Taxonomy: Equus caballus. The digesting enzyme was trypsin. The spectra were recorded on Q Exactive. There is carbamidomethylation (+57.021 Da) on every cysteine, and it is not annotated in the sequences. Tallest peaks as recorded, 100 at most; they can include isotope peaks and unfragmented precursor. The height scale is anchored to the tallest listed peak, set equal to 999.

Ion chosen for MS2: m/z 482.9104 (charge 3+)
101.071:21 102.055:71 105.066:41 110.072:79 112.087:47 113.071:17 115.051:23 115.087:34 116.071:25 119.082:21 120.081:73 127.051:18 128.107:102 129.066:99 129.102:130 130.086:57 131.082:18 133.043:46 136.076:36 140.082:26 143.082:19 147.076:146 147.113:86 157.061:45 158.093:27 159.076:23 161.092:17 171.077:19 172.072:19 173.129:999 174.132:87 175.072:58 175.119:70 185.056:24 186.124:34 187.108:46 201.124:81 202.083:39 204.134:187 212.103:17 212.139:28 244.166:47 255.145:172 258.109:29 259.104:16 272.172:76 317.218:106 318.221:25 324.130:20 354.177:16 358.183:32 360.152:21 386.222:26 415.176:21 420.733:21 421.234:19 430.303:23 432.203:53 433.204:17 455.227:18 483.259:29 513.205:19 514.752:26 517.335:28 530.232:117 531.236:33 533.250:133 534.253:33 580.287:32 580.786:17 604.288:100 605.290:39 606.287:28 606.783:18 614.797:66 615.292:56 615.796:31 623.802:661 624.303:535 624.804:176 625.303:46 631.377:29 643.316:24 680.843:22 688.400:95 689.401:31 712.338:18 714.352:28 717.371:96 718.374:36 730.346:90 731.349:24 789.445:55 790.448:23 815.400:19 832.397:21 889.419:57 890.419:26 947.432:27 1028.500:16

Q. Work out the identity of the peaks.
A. 175.119 [y1] | 272.172 [y2] | 432.203 [y3] | 533.250 [y4] | 604.288 [y5] | 717.371 [y6] | 832.397 [y7] | 889.419 [y8] | 580.287 [y10 2+] | 623.802 [y11 2+] | 201.124 [b2] | 730.346 [b7] | 158.093 [y1-NH3] | 255.145 [y2-NH3] | 415.176 [y3-NH3] | 1028.500 [y9-NH3] | 514.752 [y9-NH3 2+] | 614.797 [y11-H2O 2+] | 712.338 [b7-H2O] | 173.129 [a2] | 202.083 [int SN] | 358.183 [int SNR] | 112.087 [Imm-R-NH3] | 133.043 [Imm-C(cam)] | 174.132 [a2 isotope] | 433.204 [y3 isotope] | 534.253 [y4 isotope] | 580.786 [y10 2+ isotope] | 605.290 [y5 isotope] | 624.303 [y11 2+ isotope] | 624.804 [y11 2+ 2nd isotope] | 625.303 [y11 2+ 3rd isotope] | 718.374 [y6 isotope] | 731.349 [b7 isotope] | 890.419 [y8 isotope]

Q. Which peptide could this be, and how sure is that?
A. SISNRGDLATCPR (confidence 99%)

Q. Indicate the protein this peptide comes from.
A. Resistin (RETN, F6W1S0), residues 157 to 169.

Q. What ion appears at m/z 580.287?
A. Ion: y10 2+. m/z: 580.287. Corresponds to the last 10 residues (NRGDLATCPR), charge 2+.